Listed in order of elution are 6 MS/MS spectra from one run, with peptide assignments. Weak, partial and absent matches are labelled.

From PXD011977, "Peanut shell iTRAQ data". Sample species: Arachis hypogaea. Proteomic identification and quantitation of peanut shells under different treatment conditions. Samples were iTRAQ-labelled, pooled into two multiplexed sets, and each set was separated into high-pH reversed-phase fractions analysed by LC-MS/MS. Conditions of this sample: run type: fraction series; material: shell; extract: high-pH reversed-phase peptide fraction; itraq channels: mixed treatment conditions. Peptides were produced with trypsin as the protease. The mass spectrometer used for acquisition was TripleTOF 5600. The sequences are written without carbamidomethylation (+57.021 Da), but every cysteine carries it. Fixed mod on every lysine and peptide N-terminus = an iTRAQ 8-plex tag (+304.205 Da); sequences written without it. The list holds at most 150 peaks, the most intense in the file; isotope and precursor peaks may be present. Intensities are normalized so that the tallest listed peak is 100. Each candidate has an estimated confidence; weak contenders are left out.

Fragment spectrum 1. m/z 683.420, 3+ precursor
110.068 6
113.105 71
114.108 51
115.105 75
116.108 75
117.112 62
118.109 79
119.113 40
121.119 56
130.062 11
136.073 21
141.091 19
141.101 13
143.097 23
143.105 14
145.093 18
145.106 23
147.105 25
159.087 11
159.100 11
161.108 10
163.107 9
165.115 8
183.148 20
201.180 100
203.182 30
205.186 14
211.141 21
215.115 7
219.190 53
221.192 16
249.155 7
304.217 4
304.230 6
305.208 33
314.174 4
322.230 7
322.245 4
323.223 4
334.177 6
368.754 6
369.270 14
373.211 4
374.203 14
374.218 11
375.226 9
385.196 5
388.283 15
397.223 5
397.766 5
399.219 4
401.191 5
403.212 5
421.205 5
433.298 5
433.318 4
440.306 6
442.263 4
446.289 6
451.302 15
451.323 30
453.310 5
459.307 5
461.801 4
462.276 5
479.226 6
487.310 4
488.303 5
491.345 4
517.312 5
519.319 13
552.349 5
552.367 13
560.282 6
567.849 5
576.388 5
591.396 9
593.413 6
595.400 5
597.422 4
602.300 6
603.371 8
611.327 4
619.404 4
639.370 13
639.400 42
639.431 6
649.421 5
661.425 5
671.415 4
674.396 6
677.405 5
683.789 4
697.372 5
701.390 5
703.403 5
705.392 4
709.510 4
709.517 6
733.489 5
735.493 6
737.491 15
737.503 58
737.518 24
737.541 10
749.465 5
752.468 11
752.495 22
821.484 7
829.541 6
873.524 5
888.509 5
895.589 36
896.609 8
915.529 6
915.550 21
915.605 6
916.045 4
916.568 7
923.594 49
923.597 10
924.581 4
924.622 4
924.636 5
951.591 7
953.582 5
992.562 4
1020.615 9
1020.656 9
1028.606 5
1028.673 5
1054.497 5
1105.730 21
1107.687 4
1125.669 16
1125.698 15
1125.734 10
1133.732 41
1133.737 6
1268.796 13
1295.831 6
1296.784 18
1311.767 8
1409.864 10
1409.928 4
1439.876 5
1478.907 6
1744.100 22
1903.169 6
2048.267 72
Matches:
  KWPLYLSTK: 99%
Modified residues: only the fixed ones
Matched intensity: 44%
Neutral mass: 2047.238 Da
Fragment matches: tag reporter at 113.105, tag reporter at 114.108, tag reporter at 115.105, tag reporter at 116.108, tag reporter at 117.112, tag reporter at 118.109, tag reporter at 119.113, tag reporter at 121.119, int. WPL at 397.223, y1 at 451.323, y2 at 552.367, y3 at 639.400, a1 at 709.517, b1 at 737.518, y4 at 752.495, a2 at 895.589, y5 at 915.550, b2 at 923.594, b3 at 1020.656, y7-H2O at 1107.687, y7 at 1125.698, b4 at 1133.732, a5 at 1268.796, b5 at 1296.784, y8 at 1311.767, b6 at 1409.864, b7-H2O at 1478.907, p at 2048.267

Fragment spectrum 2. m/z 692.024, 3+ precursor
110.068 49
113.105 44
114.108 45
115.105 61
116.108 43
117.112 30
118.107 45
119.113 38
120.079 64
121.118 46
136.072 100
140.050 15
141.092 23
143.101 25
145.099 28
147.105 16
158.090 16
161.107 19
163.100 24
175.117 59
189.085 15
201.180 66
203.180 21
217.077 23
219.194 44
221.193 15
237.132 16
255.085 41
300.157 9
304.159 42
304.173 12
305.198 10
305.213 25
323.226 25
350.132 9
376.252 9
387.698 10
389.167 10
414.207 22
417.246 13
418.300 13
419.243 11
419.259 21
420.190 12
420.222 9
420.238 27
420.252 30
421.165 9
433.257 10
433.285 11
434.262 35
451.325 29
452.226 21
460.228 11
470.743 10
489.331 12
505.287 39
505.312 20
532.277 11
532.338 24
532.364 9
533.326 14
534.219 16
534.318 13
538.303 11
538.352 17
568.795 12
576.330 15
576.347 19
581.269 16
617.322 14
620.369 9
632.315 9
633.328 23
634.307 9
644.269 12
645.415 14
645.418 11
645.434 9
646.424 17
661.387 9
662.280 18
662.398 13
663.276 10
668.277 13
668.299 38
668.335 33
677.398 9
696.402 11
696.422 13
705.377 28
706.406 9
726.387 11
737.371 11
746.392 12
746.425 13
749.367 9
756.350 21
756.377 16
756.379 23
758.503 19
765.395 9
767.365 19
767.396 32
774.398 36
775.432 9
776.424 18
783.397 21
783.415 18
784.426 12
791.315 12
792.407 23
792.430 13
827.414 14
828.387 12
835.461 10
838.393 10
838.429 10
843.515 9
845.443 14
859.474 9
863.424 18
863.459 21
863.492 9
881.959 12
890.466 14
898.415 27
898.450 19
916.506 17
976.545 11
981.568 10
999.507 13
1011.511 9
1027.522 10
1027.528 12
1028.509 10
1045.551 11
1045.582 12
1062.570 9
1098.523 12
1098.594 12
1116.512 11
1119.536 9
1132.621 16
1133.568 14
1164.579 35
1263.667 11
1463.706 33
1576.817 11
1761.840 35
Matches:
  EAAESALSLDGTSYLSR: 99%
Modified residues: only the fixed ones
Matched intensity: 28%
Neutral mass: 2073.050 Da
Fragment matches: tag reporter at 113.105, tag reporter at 114.108, tag reporter at 115.105, tag reporter at 116.108, tag reporter at 117.112, tag reporter at 118.107, tag reporter at 119.113, tag reporter at 121.118, y1-NH3 at 158.090, y1 at 175.117, y5-H2O 2+ at 304.159, intact tag at 305.213, b1 at 434.262, b2 at 505.287, y4 at 538.303, b3 at 576.330, y12-NH3 2+ at 633.328, b4 at 705.377, y6 at 726.387, y7-H2O at 765.395, b5-H2O at 774.398, y7 at 783.397, b5 at 792.407, b6-H2O at 845.443, b6 at 863.424, y8 at 898.415, y9 at 1011.511, b8-H2O at 1045.551, y10 at 1098.523

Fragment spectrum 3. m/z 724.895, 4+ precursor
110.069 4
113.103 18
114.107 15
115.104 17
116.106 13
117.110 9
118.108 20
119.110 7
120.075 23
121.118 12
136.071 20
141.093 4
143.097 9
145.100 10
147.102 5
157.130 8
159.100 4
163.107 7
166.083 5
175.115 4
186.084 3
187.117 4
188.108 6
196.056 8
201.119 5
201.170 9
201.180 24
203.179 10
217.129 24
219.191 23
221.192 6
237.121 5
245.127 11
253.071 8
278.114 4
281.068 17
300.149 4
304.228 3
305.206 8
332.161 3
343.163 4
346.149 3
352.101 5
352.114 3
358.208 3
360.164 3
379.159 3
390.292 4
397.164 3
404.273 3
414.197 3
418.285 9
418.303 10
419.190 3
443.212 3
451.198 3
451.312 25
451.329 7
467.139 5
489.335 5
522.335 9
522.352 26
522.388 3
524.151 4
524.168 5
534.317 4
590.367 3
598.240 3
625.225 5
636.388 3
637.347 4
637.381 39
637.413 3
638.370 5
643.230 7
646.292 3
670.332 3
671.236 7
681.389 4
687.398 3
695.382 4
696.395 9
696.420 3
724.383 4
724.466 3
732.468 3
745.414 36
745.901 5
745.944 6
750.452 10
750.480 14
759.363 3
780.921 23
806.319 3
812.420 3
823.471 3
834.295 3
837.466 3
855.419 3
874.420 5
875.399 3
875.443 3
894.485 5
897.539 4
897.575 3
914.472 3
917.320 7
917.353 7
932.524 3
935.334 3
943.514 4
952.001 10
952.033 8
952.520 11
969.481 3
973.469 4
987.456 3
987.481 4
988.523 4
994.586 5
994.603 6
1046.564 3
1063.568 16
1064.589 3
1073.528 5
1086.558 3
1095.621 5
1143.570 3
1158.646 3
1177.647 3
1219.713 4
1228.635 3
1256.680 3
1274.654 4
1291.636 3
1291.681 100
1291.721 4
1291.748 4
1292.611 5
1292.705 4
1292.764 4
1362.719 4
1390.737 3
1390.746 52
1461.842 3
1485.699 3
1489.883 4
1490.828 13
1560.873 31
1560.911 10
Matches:
  IATSRDDIDVVAINDPFIDAK: 99%
Modified residues: only the fixed ones
Matched intensity: 46%
Neutral mass: 2895.551 Da
Fragment matches: tag reporter at 113.103, tag reporter at 114.107, tag reporter at 115.104, tag reporter at 116.106, tag reporter at 117.110, tag reporter at 118.108, tag reporter at 119.110, tag reporter at 121.118, int. PF at 245.127, int. IND at 343.163, int. AIND at 414.197, b1 at 418.303, int. DIDV at 443.212, y1 at 451.312, b2 at 489.335, y2 at 522.352, b9-H2O 2+ at 637.347, y3 at 637.381, y10-H2O 2+ at 695.382, y4-H2O at 732.468, b11 2+ at 745.414, y4 at 750.480, b12 2+ at 780.921, b13 2+ at 837.466, b14 2+ at 894.485, y5 at 897.539, b15 2+ at 952.001, y6 at 994.586, b7 at 1063.568, b8-H2O at 1158.646, b9-NH3 at 1274.654, b9 at 1291.681, b10 at 1390.746, b12 at 1560.873

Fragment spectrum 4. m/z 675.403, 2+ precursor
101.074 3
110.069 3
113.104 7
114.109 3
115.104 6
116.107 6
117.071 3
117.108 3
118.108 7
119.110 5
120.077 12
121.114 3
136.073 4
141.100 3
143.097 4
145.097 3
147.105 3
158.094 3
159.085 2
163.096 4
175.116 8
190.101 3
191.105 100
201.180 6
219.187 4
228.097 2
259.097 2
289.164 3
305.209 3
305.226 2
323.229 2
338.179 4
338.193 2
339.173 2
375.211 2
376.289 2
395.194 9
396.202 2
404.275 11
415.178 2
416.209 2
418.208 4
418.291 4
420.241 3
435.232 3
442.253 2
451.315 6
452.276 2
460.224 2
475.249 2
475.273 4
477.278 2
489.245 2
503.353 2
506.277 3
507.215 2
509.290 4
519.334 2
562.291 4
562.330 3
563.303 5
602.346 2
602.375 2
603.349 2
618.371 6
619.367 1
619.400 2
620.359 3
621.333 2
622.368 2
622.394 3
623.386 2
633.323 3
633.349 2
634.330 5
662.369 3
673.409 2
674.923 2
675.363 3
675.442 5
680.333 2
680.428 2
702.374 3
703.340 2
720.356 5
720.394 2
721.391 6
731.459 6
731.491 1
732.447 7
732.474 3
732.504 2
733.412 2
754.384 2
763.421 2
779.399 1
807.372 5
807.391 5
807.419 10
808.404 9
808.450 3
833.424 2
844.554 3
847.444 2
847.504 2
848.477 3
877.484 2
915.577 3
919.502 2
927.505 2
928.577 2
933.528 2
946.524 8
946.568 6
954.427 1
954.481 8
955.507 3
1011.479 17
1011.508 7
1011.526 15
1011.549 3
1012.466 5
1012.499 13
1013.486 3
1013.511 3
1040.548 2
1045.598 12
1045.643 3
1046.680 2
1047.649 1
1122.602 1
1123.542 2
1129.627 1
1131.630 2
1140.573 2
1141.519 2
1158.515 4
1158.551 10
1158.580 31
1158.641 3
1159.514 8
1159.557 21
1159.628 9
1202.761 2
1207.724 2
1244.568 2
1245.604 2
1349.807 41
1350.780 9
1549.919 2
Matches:
  VVDLLAPYR: 55%
  VVDILAPYR: 35%
The sequence fits with Ile and with Leu.
Neutral mass: 1348.791 Da
Fragment matches, taking the likeliest candidate: tag reporter at 113.104, tag reporter at 114.109, tag reporter at 115.104, tag reporter at 116.107, tag reporter at 117.108, tag reporter at 118.108, tag reporter at 119.110, tag reporter at 121.114, imm Y at 136.073, y1-NH3 at 158.094, y1 at 175.116, intact tag at 305.209, y2 at 338.179, a1 at 376.289, b1 at 404.275, y3-NH3 at 418.208, y3 at 435.232, y4-NH3 at 489.245, b2 at 503.353, y4 at 506.277, b3 at 618.371, b4 at 731.459, y6 at 732.447, b5 at 844.554, b6 at 915.577, y8 at 946.524, p at 1349.807

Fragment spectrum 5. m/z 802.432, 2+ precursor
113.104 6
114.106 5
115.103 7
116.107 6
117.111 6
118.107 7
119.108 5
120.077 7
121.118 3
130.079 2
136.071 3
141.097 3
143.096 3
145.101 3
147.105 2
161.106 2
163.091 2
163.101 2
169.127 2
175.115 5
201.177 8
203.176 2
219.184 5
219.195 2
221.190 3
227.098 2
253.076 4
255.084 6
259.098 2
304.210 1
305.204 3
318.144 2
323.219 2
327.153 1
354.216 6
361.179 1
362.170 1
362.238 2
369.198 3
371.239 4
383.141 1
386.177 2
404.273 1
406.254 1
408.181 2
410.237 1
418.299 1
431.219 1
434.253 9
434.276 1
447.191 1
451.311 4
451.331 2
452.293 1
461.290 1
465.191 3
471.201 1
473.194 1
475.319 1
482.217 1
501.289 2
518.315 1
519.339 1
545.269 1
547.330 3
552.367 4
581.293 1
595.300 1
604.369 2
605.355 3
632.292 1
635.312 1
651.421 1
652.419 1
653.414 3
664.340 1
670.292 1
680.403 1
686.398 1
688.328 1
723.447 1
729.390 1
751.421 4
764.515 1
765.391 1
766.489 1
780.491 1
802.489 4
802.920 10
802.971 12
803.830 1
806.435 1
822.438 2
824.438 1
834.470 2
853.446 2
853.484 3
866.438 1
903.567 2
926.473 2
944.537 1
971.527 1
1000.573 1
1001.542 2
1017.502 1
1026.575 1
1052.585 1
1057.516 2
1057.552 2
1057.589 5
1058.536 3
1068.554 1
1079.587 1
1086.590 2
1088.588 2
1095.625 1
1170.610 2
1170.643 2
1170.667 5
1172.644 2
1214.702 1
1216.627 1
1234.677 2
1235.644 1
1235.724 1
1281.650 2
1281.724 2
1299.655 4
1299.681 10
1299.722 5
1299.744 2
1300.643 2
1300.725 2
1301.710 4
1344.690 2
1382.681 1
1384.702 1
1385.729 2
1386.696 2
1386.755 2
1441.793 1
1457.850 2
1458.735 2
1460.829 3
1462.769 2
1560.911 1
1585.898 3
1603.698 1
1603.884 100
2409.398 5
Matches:
  ELGFTFSFPVR: 55%
  EIGFTFSFPVR: 30%
The sequence fits with Ile and with Leu.
Neutral mass: 1602.849 Da
Fragment matches, taking the likeliest candidate: tag reporter at 113.104, tag reporter at 114.106, tag reporter at 115.103, tag reporter at 116.107, tag reporter at 117.111, tag reporter at 118.107, tag reporter at 119.108, tag reporter at 121.118, y3-NH3 at 354.216, y3 at 371.239, a1 at 406.254, b1 at 434.253, y4-NH3 at 501.289, y4 at 518.315, a2 at 519.339, b2 at 547.330, b3 at 604.369, b4 at 751.421, b5-H2O at 834.470, y7 at 853.446, y9 at 1057.552, b7-H2O at 1068.554, b7 at 1086.590, y10 at 1170.643

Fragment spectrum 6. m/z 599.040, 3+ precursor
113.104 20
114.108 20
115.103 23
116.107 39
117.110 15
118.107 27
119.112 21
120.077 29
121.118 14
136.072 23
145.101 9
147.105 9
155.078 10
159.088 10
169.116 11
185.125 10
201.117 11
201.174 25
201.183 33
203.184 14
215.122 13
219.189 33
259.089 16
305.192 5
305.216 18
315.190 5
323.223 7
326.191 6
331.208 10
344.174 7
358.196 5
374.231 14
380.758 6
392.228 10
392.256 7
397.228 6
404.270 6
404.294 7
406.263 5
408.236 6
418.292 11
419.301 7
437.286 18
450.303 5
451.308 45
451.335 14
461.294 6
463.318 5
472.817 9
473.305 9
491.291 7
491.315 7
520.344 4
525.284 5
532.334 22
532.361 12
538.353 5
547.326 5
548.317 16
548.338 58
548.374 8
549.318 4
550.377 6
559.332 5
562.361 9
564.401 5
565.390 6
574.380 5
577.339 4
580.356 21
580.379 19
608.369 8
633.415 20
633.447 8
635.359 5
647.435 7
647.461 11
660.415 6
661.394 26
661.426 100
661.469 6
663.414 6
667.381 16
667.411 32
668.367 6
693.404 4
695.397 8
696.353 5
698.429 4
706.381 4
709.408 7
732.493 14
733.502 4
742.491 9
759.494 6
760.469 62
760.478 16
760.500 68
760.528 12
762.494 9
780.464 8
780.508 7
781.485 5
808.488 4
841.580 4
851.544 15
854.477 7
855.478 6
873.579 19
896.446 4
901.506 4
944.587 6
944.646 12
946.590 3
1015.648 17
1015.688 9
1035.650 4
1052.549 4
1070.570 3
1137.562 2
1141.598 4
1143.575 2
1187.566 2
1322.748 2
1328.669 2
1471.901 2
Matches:
  SVGLVLAALSEK: 99%
Modified residues: only the fixed ones
Matched intensity: 33%
Neutral mass: 1794.098 Da
Fragment matches: tag reporter at 113.104, tag reporter at 114.108, tag reporter at 115.103, tag reporter at 116.107, tag reporter at 117.110, tag reporter at 118.107, tag reporter at 119.112, tag reporter at 121.118, intact tag at 305.216, a2 at 463.318, b2-H2O at 473.305, b2 at 491.315, a3 at 520.344, b3 at 548.338, y8-NH3 2+ at 559.332, y2-H2O at 562.361, y2 at 580.356, b4 at 661.426, y3 at 667.381, a5 at 732.493, a5 isotope at 733.502, b5-H2O at 742.491, b5 at 760.478, y4 at 780.464, b6 at 873.579, b8 at 1015.648, y7 at 1035.650